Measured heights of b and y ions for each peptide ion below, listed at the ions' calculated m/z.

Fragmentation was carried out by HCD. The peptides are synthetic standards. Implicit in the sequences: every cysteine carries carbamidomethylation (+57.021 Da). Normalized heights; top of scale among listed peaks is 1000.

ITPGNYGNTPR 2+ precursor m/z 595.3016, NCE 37
1) 1076.512;20 <y10>
2) 975.464;830 <y9>
3) 878.411;1000 <y8>
4) 821.390;410 <y7>
5) 707.347;380 <y6>
6) 544.284;630 <y5>
7) 538.760;20 <y10 2+>
8) 488.236;500 <y9 2+>
9) 487.262;80 <y4>
10) 373.219;80 <y3>
11) 272.172;200 <y2>
12) 215.139;170 <b2>
13) 175.119;40 <y1>

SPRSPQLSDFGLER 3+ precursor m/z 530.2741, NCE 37
1) 968.480;120 <b9>
2) 936.479;230 <y8>
3) 853.453;20 <b8>
4) 823.394;690 <y7>
5) 766.421;110 <b7>
6) 751.392;20 <y13 2+>
7) 736.362;510 <y6>
8) 702.865;20 <y12 2+>
9) 653.337;970 <b6>
10) 621.336;1000 <y5>
11) 525.278;30 <b5>
12) 474.267;750 <y4>
13) 428.225;210 <b4>
14) 427.230;20 <b8 2+>
15) 417.246;100 <y3>
16) 383.714;50 <b7 2+>
17) 341.193;90 <b3>
18) 327.172;210 <b6 2+>
19) 311.171;50 <y5 2+>
20) 304.162;90 <y2>
21) 263.143;110 <b5 2+>
22) 214.616;30 <b4 2+>
23) 185.092;40 <b2>
24) 175.119;300 <y1>

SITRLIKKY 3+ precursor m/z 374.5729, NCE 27
1) 812.535;20 <b7>
2) 684.440;10 <b6>
3) 571.356;20 <b5>
4) 517.840;140 <y8 2+>
5) 470.819;20 <b8 2+>
6) 461.298;1000 <y7 2+>
7) 458.272;20 <b4>
8) 438.271;40 <y3>
9) 410.774;20 <y6 2+>
10) 310.176;90 <y2>
11) 201.123;50 <b2>
12) 182.081;40 <y1>

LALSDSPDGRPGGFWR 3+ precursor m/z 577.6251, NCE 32
1) 809.392;380 <y15 2+>
2) 773.873;890 <y14 2+>
3) 719.362;130 <y6>
4) 717.331;1000 <y13 2+>
5) 673.815;330 <y12 2+>
6) 616.302;700 <y11 2+>
7) 587.304;20 <b6>
8) 572.786;310 <y10 2+>
9) 524.260;170 <y9 2+>
10) 466.746;570 <y8 2+>
11) 385.245;20 <b4>
12) 298.213;30 <b3>
13) 185.128;370 <b2>
14) 175.119;160 <y1>

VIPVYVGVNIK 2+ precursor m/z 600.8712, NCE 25
1) 988.583;200 <y9>
2) 891.530;20 <y8>
3) 792.461;170 <y7>
4) 629.398;40 <y6>
5) 530.330;40 <y5>
6) 494.795;1000 <y9 2+>
7) 213.160;70 <b2>

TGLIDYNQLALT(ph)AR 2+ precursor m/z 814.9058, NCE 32
1) 1357.651;100 <y11>
2) 1244.567;400 <y10>
3) 1129.540;340 <y9>
4) 966.477;240 <y8>
5) 905.436;50 <b8>
6) 777.378;40 <b7>
7) 724.375;190 <y6>
8) 663.335;50 <b6>
9) 611.291;220 <y5>
10) 540.254;50 <y4>
11) 500.271;140 <b5>
12) 427.170;70 <y3>
13) 385.245;80 <b4>
14) 272.160;1000 <b3>
15) 246.156;360 <y2>
16) 175.119;200 <y1>
17) 159.076;150 <b2>

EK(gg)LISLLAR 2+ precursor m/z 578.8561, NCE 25
1) 982.593;20 <b8>
2) 911.556;30 <b7>
3) 798.472;20 <b6>
4) 785.524;800 <y7>
5) 685.388;20 <b5>
6) 672.440;660 <y6>
7) 598.356;90 <b4>
8) 559.356;1000 <y5>
9) 514.335;100 <y8 2+>
10) 485.272;180 <b3>
11) 472.324;140 <y4>
12) 372.188;260 <b2>
13) 359.240;200 <y3>
14) 246.156;190 <y2>
15) 175.119;80 <y1>

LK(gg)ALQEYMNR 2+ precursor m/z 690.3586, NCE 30
1) 1266.626;30 <y9>
2) 1024.488;1000 <y8>
3) 953.451;390 <y7>
4) 840.367;260 <y6>
5) 797.452;30 <b6>
6) 712.308;140 <y5>
7) 668.409;20 <b5>
8) 633.817;150 <y9 2+>
9) 583.266;110 <y4>
10) 540.350;40 <b4>
11) 427.266;150 <b3>
12) 420.202;50 <y3>
13) 356.229;90 <b2>
14) 289.162;50 <y2>
15) 175.119;40 <y1>

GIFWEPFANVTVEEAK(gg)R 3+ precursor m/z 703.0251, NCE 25
1) 1474.765;20 <y12>
2) 1159.607;40 <y9>
3) 1062.504;20 <b9>
4) 1045.564;30 <y8>
5) 968.981;80 <y15 2+>
6) 946.495;180 <y7>
7) 895.447;200 <y14 2+>
8) 877.424;20 <b7>
9) 845.448;110 <y6>
10) 802.407;280 <y13 2+>
11) 746.379;190 <y5>
12) 737.886;1000 <y12 2+>
13) 689.360;30 <y11 2+>
14) 633.303;80 <b5>
15) 617.337;70 <y4>
16) 615.826;20 <y10 2+>
17) 580.307;10 <y9 2+>
18) 504.261;60 <b4>
19) 488.294;40 <y3>
20) 473.751;30 <y7 2+>
21) 423.227;10 <y6 2+>
22) 417.257;20 <y2>
23) 318.181;140 <b3>
24) 175.119;50 <y1>
25) 171.113;70 <b2>

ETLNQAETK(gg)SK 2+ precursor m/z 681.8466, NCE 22
1) 1216.580;120 <b10>
2) 1132.596;170 <y9>
3) 1129.548;120 <b9>
4) 1019.512;730 <y8>
5) 905.469;520 <y7>
6) 786.363;130 <b7>
7) 777.410;1000 <y6>
8) 706.373;690 <y5>
9) 657.320;190 <b6>
10) 617.325;210 <y10 2+>
11) 586.283;250 <b5>
12) 577.330;450 <y4>
13) 566.801;790 <y9 2+>
14) 510.259;290 <y8 2+>
15) 476.283;130 <y3>
16) 458.225;180 <b4>
17) 453.238;70 <y7 2+>
18) 344.182;110 <b3>
19) 234.145;320 <y2>
20) 231.098;140 <b2>
21) 147.113;60 <y1>

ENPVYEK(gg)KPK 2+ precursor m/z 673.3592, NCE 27
1) 1102.625;180 <y8>
2) 1005.573;50 <y7>
3) 974.458;10 <b7>
4) 906.504;290 <y6>
5) 743.441;110 <y5>
6) 732.320;10 <b6>
7) 614.398;60 <y4>
8) 608.838;80 <y9 2+>
9) 603.277;20 <b5>
10) 551.816;1000 <y8 2+>
11) 503.290;10 <y7 2+>
12) 453.756;20 <y6 2+>
13) 440.214;60 <b4>
14) 372.261;30 <y3>
15) 341.146;40 <b3>
16) 244.166;100 <y2>
17) 244.093;120 <b2>

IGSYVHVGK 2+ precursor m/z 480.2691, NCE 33
1) 846.447;1000 <y8>
2) 813.425;50 <b8>
3) 789.425;310 <y7>
4) 702.393;220 <y6>
5) 539.330;300 <y5>
6) 440.262;660 <y4>
7) 423.727;110 <y8 2+>
8) 395.216;70 <y7 2+>
9) 351.700;60 <y6 2+>
10) 303.203;300 <y3>
11) 258.145;160 <b3>
12) 204.134;290 <y2>
13) 171.113;420 <b2>
14) 147.113;660 <y1>

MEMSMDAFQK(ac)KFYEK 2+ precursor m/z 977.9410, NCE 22
1) 1369.595;90 <b11>
2) 1345.679;340 <y10>
3) 1230.652;500 <y9>
4) 1159.615;270 <y8>
5) 1012.546;230 <y7>
6) 912.421;120 <y14 2+>
7) 847.899;1000 <y13 2+>
8) 782.379;360 <y12 2+>
9) 725.230;150 <b6>
10) 714.382;160 <y5>
11) 586.287;290 <y4>
12) 439.219;280 <y3>
13) 392.131;100 <b3>
14) 276.155;100 <y2>
15) 261.090;250 <b2>
16) 147.113;120 <y1>

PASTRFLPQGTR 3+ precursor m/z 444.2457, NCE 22
1) 773.430;59 <b7>
2) 617.339;1000 <y11 2+>
3) 581.820;941 <y10 2+>
4) 558.299;235 <y5>
5) 387.219;235 <b7 2+>
6) 279.653;177 <y5 2+>
7) 169.097;118 <b2>